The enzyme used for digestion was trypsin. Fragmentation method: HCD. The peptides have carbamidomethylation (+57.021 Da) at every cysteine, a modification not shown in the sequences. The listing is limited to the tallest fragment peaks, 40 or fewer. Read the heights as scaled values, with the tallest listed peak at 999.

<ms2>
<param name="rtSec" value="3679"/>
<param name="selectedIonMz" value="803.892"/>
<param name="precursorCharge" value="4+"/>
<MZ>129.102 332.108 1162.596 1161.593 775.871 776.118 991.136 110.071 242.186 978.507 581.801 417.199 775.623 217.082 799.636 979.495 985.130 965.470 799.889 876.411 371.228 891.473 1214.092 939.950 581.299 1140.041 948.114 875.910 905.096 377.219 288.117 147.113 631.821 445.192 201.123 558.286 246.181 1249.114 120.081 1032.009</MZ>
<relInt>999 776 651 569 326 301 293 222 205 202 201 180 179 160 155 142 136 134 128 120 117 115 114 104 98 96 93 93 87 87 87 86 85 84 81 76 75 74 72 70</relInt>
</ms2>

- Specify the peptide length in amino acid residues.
  27 residues.

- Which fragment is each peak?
  147.113 [y1 +K] | 246.181 [y2 +V] | 377.219 [y3 +M] | 891.473 [y7] | 978.507 [y8 +S] | 558.286 [y9 2+ +H] | 631.821 [y10 2+ +F] | 875.910 [y14 2+] | 939.950 [y15 2+ +K] | 1032.009 [y17 2+ +AL] | 1140.041 [y19 2+ +SE] | 1249.114 [y21 2+ +AF] | 905.096 [y23 3+ +SE] | 948.114 [y24 3+ +E] | 991.136 [y25 3+ +E] | 775.623 [y26 4+ +K] | 242.186 [b2 +IK] | 371.228 [b3 +E] | 129.102 [y1-H2O] | 799.636 [parent-NH3 4+] | 288.117 [int. SEA] | 110.071 [imm(H)] | 120.081 [imm(F)] | 775.871 [y26 4+ isotope] | 776.118 [y26 4+ 2nd isotope] | 799.889 [parent-NH3 4+ isotope] | 876.411 [y14 2+ isotope]

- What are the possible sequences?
  IKEESEAFSEALKEETEFHSTLYHMVK
Confidence: confident